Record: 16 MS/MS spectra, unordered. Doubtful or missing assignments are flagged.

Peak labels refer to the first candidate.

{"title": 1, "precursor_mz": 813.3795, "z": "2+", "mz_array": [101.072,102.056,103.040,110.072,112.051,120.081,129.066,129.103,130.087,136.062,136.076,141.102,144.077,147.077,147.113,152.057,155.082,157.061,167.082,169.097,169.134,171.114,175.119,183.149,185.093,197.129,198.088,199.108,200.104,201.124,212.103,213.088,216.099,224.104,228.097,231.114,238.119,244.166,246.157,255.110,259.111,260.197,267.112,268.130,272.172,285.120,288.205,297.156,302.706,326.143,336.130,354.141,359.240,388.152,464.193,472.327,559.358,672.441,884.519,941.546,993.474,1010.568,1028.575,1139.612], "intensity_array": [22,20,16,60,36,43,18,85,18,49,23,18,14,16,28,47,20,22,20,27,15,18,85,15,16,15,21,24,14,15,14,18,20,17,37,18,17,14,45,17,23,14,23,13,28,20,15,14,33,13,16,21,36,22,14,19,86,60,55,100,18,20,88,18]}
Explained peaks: 175.119 [y1+ +R], 246.157 [y2+ +A], 359.240 [y3+ +L], 472.327 [y4+ +L], 559.358 [y5+ +S], 672.441 [y6+ +I], 884.519 [y8+ +PD], 941.546 [y9+ +G], 1028.575 [y10+ +S], 1010.568 [y10-H2O+], 1139.612 [y11-NH3+], 157.061 [b2-H3PO4+], 228.097 [b3-H3PO4+], 285.120 [b4-H3PO4+], 198.088 [int(AGS-H2O)], 216.099 [int(AGS)], 101.072 [imm(Q)]
Peptide: SS(+79.97)AGSQSGPDISLLAR
Confidence: more likely than not, 65%
Next best: SSAGS(+79.97)QSGPDISLLAR [less likely, 20%]; S(+79.97)SAGSQSGPDISLLAR [less likely, 15%]
The doubt is over which residue is modified.

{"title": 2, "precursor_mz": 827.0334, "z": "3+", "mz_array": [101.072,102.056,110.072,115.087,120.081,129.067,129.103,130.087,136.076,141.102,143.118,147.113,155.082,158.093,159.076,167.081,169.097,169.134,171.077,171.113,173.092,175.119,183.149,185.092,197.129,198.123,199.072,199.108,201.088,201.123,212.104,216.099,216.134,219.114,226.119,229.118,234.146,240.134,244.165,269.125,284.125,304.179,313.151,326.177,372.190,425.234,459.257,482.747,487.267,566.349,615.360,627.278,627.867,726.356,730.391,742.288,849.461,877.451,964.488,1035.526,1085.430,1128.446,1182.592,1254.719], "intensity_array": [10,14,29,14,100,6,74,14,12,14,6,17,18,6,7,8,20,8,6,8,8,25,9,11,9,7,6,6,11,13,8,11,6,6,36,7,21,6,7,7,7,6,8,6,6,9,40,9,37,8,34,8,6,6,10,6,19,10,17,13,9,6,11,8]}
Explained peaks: 175.119 [y1+ +R], 487.267 [y4+ +PSQ], 615.360 [y5+ +K], 730.391 [y6+ +D], 877.451 [y7+ +F], 964.488 [y8+ +S], 482.747 [y8++], 1035.526 [y9+ +A], 1182.592 [y10+ +F], 372.190 [b4+], 158.093 [y1-NH3+], 240.134 [b3-NH3+], 120.081 [b3-H2O++], 627.278 [b7-H3PO4+], 1085.430 [b11-H3PO4+], 313.151 [int(PSQ)], 101.072 [imm(Q)]
Peptide: KAGDDGT(+79.97)DIDDIFASFDKPSQR with an M+1 precursor
Confidence: almost certain, 99%
Next best: nothing close
Mods: phosphorylation on T7 | Monoisotopic mass: 2477.0748 Da | Share of listed intensity explained: 35% | Order not shown by the fragments: K1-D4, D5-I12, P19-Q21

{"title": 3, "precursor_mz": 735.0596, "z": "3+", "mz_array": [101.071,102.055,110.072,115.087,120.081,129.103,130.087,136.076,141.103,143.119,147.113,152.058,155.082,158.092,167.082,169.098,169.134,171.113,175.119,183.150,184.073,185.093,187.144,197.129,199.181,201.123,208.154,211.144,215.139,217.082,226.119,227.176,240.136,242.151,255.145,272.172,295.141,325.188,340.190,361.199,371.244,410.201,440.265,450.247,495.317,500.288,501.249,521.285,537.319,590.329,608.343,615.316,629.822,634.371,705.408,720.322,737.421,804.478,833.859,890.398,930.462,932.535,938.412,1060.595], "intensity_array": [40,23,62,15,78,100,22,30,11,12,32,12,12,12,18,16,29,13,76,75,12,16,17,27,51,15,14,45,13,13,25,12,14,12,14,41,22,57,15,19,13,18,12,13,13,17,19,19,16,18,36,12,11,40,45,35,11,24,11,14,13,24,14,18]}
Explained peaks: 175.119 [y1+ +R], 450.247 [y3+ +FQ], 521.285 [y4+ +A], 634.371 [y5+ +L], 705.408 [y6+ +A], 804.478 [y7+ +V], 932.535 [y8+ +Q], 1060.595 [y9+ +Q], 215.139 [b2+ +TI], 158.092 [y1-NH3+], 197.129 [b2-H2O+], 608.343 [b6-H3PO4+], 187.144 [a2+], 325.188 [int(PQV)], 101.071 [imm(Q)], 120.081 [imm(F)]
Peptide: TIS(+79.97)PQVPVQIQQVALAFQR
Confidence: highly likely, 95%
Next best: nothing close
Mods: phosphorylation on S3 | Monoisotopic mass: 2202.1562 Da | Precursor mass error: +0.3 ppm | Share of listed intensity explained: 34% | Order not shown by the fragments: T1-I2, S3-I10, F17-Q18

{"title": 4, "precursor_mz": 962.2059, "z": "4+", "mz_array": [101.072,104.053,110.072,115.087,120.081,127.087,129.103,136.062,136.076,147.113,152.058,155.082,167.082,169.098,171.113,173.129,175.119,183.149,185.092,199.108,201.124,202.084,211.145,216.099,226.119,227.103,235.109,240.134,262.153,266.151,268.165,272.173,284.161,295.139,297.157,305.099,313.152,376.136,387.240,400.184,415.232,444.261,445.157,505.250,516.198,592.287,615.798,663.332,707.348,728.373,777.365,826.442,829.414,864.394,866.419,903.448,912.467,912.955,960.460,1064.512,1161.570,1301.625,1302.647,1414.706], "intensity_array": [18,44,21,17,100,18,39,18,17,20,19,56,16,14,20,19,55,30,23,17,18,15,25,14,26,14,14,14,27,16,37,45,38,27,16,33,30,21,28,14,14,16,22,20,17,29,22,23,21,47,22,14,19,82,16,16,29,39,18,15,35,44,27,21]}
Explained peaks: nothing assigned
Peptide: no peptide assigned

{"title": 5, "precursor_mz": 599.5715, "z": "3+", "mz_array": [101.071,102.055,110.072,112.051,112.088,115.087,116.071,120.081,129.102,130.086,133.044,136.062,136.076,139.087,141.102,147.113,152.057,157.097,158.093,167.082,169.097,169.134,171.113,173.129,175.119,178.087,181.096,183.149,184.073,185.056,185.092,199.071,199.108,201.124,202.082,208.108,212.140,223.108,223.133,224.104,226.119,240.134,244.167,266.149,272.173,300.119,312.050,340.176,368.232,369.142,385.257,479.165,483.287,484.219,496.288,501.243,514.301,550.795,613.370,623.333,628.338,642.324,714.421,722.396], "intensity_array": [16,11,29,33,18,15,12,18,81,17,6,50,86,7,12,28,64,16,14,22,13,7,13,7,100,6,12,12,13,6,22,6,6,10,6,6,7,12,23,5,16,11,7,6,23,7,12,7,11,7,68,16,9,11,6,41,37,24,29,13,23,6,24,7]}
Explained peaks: 175.119 [y1+ +R], 385.257 [y3+ +PL], 514.301 [y4+ +E], 613.370 [y5+ +V], 714.421 [y6+ +T], 185.092 [b2+ +PS], 300.119 [b3+ +D], 158.093 [y1-NH3+], 368.232 [y3-NH3+], 496.288 [y4-H2O+], 167.082 [b2-H2O+], 157.097 [a2+], 102.055 [imm(E)], 112.088 [imm(R-NH3)], 133.044 [imm(C(cam))]
Peptide: PSDEDC(+57.02)DS(+79.97)PTVEPLR
Confidence: almost certain, 98%
Next best: nothing close
Mods: carbamidomethylation on C6 and phosphorylation on S8 | Monoisotopic mass: 1795.6972 Da | Precursor mass error: -2.5 ppm | Share of listed intensity explained: 31% | Order not shown by the fragments: P1-S2, E4-P9, P13-L14

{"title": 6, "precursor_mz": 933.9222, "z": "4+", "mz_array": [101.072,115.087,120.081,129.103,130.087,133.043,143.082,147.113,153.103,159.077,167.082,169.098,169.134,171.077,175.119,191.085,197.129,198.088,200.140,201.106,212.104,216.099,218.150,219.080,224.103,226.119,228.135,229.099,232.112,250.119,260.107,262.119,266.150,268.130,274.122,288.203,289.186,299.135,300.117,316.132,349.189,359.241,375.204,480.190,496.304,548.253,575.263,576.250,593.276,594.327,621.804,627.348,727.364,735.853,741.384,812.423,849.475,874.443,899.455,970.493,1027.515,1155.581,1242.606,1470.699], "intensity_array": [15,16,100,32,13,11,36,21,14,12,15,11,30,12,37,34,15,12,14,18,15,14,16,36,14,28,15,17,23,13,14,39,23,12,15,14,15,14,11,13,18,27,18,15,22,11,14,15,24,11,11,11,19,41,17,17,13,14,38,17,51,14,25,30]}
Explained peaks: nothing assigned
Peptide: not identified

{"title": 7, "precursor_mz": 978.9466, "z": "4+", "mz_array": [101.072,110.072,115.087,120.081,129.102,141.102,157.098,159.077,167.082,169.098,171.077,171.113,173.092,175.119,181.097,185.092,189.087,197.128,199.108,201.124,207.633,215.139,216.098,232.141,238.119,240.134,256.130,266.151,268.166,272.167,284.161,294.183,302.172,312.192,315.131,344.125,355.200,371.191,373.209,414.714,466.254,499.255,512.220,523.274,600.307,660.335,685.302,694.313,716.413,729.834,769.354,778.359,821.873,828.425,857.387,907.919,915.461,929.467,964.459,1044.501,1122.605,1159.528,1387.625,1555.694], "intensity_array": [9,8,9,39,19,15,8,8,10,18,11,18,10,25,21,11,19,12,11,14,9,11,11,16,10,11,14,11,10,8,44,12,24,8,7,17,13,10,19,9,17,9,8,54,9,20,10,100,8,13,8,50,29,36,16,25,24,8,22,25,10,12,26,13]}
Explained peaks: nothing assigned
Peptide: unidentified

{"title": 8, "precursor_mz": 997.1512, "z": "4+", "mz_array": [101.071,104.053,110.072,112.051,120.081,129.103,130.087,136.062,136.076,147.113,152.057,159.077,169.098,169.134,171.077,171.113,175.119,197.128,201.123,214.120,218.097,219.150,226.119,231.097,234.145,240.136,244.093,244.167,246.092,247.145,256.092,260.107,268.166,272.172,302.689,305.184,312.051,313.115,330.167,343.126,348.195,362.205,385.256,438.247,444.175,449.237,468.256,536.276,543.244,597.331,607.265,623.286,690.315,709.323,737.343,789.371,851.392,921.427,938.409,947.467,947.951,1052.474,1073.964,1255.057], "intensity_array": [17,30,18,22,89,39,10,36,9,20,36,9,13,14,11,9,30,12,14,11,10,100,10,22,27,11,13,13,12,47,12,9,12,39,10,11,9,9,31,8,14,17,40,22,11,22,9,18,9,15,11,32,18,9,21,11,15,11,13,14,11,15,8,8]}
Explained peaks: nothing assigned
Peptide: none found

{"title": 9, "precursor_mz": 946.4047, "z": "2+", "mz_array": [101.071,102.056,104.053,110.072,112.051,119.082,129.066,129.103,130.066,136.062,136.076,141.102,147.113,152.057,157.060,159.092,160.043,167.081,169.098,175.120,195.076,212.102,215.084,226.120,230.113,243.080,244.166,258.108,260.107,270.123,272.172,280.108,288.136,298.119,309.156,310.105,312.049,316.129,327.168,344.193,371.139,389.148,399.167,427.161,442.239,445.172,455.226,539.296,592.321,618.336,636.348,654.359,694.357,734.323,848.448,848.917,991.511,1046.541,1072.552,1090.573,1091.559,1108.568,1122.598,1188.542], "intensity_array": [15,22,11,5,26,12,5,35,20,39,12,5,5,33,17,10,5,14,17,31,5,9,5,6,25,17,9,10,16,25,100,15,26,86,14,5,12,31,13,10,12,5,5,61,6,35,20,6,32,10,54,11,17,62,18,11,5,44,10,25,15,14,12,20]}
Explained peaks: 175.120 [y1+ +R], 272.172 [y2+ +P], 734.323 [y6+], 1188.542 [y10+], 316.129 [b2+ +EW], 445.172 [b3+ +E], 442.239 [y4-H3PO4+], 539.296 [y5-H3PO4+], 636.348 [y6-H3PO4+], 1090.573 [y10-H3PO4+], 298.119 [b2-H2O+], 427.161 [b3-H2O+], 102.056 [a1+], 288.136 [a2+], 212.102 [int(TQ-H2O)], 226.120 [int(QP)], 230.113 [int(TQ)], 260.107 [int(MQ)], 309.156 [int(QPT-H2O)], 327.168 [int(QPT)], 371.139 [int(EMQ-H2O)], 389.148 [int(EMQ)], 455.226 [int(QPTQ)], 101.071 [imm(Q)], 104.053 [imm(M)], 159.092 [imm(W)], 1091.559 [y10-H3PO4+ iso1]
Peptide: EWEMQPTQQPPTS(+79.97)PR
Confidence: highly likely, 90%
Next best: EWEMQPTQQPPT(+79.97)SPR [less likely, 5%]
The doubt is over which residue is modified.
Mods: phosphorylation on S13 | Monoisotopic mass: 1890.7972 Da | Precursor mass error: -1.2 ppm | Share of listed intensity explained: 57% | Order not shown by the fragments: E1-W2, M4-Q5, P6-Q9, P10-S13

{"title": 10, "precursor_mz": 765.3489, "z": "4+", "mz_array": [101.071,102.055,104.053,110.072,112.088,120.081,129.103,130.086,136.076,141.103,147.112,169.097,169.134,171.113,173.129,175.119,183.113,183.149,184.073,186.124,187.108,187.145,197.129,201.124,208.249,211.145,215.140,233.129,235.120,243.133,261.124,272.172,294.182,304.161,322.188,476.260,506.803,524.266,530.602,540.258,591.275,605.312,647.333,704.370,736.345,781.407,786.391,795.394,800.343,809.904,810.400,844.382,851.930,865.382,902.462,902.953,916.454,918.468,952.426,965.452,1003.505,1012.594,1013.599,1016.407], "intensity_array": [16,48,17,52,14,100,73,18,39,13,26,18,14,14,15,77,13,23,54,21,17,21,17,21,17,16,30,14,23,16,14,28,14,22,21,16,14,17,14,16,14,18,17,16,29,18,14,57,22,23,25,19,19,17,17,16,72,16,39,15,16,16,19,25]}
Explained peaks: nothing assigned
Peptide: no confident match

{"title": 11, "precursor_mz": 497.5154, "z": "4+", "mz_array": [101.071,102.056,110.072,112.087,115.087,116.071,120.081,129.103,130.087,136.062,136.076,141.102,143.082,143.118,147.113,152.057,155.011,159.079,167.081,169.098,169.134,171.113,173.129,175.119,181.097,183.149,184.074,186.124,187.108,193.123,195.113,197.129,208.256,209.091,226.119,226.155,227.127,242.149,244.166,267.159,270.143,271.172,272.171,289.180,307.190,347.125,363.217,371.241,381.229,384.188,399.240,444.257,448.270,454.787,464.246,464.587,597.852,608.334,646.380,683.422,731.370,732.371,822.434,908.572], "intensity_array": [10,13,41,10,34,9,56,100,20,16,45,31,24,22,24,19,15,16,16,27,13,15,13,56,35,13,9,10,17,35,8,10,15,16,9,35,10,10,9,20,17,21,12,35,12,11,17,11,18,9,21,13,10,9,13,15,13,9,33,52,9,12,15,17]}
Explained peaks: nothing assigned
Peptide: not identified

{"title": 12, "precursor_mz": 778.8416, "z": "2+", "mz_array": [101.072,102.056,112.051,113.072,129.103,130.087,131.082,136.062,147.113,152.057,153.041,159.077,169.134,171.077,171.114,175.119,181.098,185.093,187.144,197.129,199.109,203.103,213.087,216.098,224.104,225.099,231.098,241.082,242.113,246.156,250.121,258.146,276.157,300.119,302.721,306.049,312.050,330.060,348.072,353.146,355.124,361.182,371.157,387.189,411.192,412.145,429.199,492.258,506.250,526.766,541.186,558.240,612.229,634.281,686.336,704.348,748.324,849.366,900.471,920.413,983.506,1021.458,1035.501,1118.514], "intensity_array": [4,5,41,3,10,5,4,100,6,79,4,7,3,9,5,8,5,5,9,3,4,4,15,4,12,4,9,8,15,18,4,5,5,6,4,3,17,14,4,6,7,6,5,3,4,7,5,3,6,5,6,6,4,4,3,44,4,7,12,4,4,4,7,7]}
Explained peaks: 147.113 [y1+ +K], 276.157 [y2+ +E], 506.250 [y4+ +TE], 704.348 [y6+ +PT], 900.471 [y8+ +PV], 159.077 [b2+ +AS], 129.103 [y1-H2O+], 130.087 [y1-NH3+], 258.146 [y2-H2O+], 387.189 [y3-H2O+], 686.336 [y6-H2O+], 983.506 [y9-H3PO4+], 492.258 [y9-H3PO4++], 242.113 [b3-H2O+], 371.157 [b4-H2O+], 131.082 [a2+], 102.056 [imm(E)]
Peptide: ASTEST(+79.97)PVPTTEEK
Confidence: highly likely, 90%
Next best: ASTES(+79.97)TPVPTTEEK [less likely, 10%]
The doubt is over which residue is modified.
Mods: phosphorylation on T6 | Monoisotopic mass: 1555.6655 Da | Precursor mass error: +2.0 ppm | Share of listed intensity explained: 22% | Order not shown by the fragments: A1-S2, T3-T6, P7-V8, P9-T10, T11-E12

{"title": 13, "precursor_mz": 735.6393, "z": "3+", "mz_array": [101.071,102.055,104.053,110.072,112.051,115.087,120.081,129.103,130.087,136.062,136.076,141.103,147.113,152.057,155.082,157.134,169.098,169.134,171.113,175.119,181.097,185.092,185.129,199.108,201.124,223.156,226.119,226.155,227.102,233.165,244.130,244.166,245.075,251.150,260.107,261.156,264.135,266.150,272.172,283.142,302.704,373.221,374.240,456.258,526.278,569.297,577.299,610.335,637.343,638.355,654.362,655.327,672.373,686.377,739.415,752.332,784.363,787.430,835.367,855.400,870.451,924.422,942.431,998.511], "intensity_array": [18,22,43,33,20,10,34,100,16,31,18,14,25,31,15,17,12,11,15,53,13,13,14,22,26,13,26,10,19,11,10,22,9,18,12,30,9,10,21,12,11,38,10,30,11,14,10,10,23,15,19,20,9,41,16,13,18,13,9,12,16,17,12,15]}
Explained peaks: 175.119 [y1+ +R], 373.221 [y3+ +PT], 752.332 [y6+ +PTT(+79.97)], 251.150 [b2+ +HL], 526.278 [b5+ +GFA], 784.363 [b7+ +EE], 855.400 [b8+ +A], 942.431 [b9+ +S], 456.258 [y4-H3PO4+], 654.362 [y6-H3PO4+], 835.367 [y7-H3PO4+], 924.422 [b9-H2O+], 223.156 [a2+], 260.107 [int(MGA)], 102.055 [imm(E)], 104.053 [imm(M)], 110.072 [imm(H)], 120.081 [imm(F)]
Peptide: HLGFAEEASMGAAT(+79.97)PTT(+79.97)PTR
Confidence: highly likely, 95%
Next best: nothing close
Mods: phosphorylation on T14 and phosphorylation on T17 | Monoisotopic mass: 2203.9011 Da | Precursor mass error: -2.3 ppm | Share of listed intensity explained: 32% | Order not shown by the fragments: H1-L2, G3-A5, M10-T14, P15-T17, P18-T19

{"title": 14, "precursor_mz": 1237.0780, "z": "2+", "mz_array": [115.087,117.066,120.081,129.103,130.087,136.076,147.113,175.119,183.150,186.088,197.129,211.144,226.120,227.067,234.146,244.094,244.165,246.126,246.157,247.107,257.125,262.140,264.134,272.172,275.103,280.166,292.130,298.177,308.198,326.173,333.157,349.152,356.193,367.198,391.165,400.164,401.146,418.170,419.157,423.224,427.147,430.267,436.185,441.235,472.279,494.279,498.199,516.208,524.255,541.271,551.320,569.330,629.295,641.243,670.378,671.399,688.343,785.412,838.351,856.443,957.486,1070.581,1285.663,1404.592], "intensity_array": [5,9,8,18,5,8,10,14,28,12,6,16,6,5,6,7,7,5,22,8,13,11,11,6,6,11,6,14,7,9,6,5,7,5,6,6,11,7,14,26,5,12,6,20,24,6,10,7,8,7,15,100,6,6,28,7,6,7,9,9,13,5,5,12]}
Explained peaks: nothing assigned
Peptide: none found

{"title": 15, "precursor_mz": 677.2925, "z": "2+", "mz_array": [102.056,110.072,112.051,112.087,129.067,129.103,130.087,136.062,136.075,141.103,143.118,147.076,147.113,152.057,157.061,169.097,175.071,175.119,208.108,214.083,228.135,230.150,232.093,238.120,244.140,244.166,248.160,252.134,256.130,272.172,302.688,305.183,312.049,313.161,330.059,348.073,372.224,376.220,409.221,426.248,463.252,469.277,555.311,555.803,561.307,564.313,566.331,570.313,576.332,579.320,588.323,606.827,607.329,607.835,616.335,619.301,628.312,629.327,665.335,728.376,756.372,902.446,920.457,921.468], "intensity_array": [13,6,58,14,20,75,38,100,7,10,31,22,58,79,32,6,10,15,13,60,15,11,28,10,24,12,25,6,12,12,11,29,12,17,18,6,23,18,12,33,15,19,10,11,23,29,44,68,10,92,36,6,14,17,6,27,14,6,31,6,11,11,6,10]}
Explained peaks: 147.113 [y1+ +K], 248.160 [y2+ +T], 305.183 [y3+ +G], 376.220 [y4+ +A], 463.252 [y5+ +S], 576.332 [y6+ +L], 244.140 [b2+ +RS], 129.103 [y1-H2O+], 130.087 [y1-NH3+], 230.150 [y2-H2O+], 313.161 [b3-H3PO4+], 426.248 [b4-H3PO4+], 628.312 [precursor-H3PO4++], 112.087 [imm(R-NH3)]
Peptide: RSS(+79.97)LS(+79.97)SLSAGTK
Confidence: about even, 50%
Next best: RSS(+79.97)LSS(+79.97)LSAGTK [less likely, 30%]; RS(+79.97)SLS(+79.97)SLSAGTK [less likely, 5%]; RSSLS(+79.97)S(+79.97)LSAGTK [less likely, 5%]
The doubt is over which residue is modified.

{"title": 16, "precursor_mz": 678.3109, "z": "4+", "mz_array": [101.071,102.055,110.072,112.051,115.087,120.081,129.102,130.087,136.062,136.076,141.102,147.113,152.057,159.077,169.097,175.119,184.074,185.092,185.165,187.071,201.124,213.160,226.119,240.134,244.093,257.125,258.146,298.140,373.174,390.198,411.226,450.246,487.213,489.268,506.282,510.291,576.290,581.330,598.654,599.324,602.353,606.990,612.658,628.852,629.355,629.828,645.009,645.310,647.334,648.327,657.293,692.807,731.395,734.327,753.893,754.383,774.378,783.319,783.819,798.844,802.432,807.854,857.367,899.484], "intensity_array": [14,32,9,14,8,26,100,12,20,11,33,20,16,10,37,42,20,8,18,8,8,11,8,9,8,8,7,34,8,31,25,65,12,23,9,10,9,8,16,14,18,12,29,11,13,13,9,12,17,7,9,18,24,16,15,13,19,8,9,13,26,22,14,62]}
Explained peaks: nothing assigned
Peptide: none found

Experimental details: Sampled organism(s): Neurospora crassa. Tandem mass spectra were obtained on Q Exactive.